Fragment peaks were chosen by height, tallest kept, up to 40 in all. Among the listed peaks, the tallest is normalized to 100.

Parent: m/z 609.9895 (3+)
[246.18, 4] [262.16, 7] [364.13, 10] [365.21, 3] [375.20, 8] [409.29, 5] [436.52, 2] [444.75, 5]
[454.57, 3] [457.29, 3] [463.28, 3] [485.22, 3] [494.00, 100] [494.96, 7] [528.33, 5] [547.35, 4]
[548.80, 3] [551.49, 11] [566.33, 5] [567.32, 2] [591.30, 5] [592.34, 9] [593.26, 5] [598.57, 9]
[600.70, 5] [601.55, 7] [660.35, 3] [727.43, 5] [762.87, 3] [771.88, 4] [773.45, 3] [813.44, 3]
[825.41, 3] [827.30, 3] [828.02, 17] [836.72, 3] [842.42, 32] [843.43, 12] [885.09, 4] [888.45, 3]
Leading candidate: REAQLEDGRIIGWER [0.99]
Calculated mass: 1826.9387 Da
Error: +4.3 ppm
Cleavages seen: 8 of 14
Fragment ions:
[246.18, 4](unknown) [262.16, 7](unknown) [364.13, 10](b6^2) [365.21, 3](unknown) [375.20, 8](unknown) [409.29, 5](unknown) [436.52, 2](unknown) [444.75, 5](unknown)
[454.57, 3](unknown) [457.29, 3](unknown) [463.28, 3](unknown) [485.22, 3](unknown) [494.00, 100](y8^2) [494.96, 7](unknown) [528.33, 5](b9^2) [547.35, 4](y4)
[548.80, 3](unknown) [551.49, 11](y9^2) [566.33, 5](unknown) [567.32, 2](unknown) [591.30, 5](unknown) [592.34, 9](unknown) [593.26, 5](unknown) [598.57, 9](b5)
[600.70, 5](unknown) [601.55, 7](unknown) [660.35, 3](y5) [727.43, 5](b6) [762.87, 3](unknown) [771.88, 4](y13^2) [773.45, 3](y6) [813.44, 3](unknown)
[825.41, 3](b7-NH3) [827.30, 3](unknown) [828.02, 17](unknown) [836.72, 3](y14^2) [842.42, 32](b7) [843.43, 12](b7 iso1) [885.09, 4](unknown) [888.45, 3](unknown)

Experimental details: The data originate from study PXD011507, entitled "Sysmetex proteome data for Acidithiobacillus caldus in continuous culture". Sample: Acidithiobacillus caldus. Sample conditions: strain: DSM 8584; genome: GCF_000175575.2; setting: axenic continuous culture, 38 °C; medium: Mackintosh basal salt medium with 5 mM potassium tetrathionate, pH 2.0. The proteins had been digested by trypsin. Fragmentation was carried out by CID, with LTQ Orbitrap Elite as the instrument. MS2 resolution: low (0.5 m/z tolerance).